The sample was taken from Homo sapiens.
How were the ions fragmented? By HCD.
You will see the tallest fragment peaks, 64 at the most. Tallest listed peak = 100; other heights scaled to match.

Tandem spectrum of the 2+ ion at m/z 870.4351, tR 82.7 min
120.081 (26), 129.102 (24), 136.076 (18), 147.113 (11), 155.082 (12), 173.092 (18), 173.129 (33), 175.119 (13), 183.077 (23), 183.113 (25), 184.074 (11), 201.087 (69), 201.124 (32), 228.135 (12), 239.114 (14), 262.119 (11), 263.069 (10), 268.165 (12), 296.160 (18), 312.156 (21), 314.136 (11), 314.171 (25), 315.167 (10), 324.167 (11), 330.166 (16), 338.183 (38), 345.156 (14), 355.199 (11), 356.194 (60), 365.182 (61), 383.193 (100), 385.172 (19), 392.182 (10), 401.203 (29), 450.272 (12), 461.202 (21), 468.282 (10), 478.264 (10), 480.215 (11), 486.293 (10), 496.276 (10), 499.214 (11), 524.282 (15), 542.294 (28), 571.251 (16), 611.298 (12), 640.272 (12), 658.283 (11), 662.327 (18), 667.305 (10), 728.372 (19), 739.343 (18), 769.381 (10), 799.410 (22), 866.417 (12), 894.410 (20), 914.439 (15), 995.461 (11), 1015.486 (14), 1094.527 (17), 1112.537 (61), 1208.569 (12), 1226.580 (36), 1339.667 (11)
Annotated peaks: b4-H2O (383.193); b2 (201.087); y10 (1112.537); y3 (356.194); y3-H2O (338.183); y11 (1226.580); y2-H2O (201.124); b4 (401.203); y5 (542.294); b3 (314.171); b2-H2O (183.077); y7 (799.410); internal PTDA (385.172); y6 (728.372); a2 (173.092); b3-H2O (296.160); y10-H2O (1094.527); internal PTDAW (571.251); y5-H2O (524.282); y8 (914.439); internal AWS (345.156); y9 (1015.486); internal HT (239.114); y11-H2O (1208.569); internal IN (228.135); internal SVH (324.167); y12 (1339.667); internal PTD (314.136); b10-NH3 (995.461); internal PTDAWS (658.283); b5-H2O (496.276); internal SIN (315.167)
Candidate: EALSINPTDAWSVHTV, 0.99
Formula: C77H118N20O26
Cleavages seen: 11 of 15
Protein match: Tetratricopeptide repeat protein 38 (TTC38, Q5R3I4)
Position in protein: 205-220
Protein's organism: Homo sapiens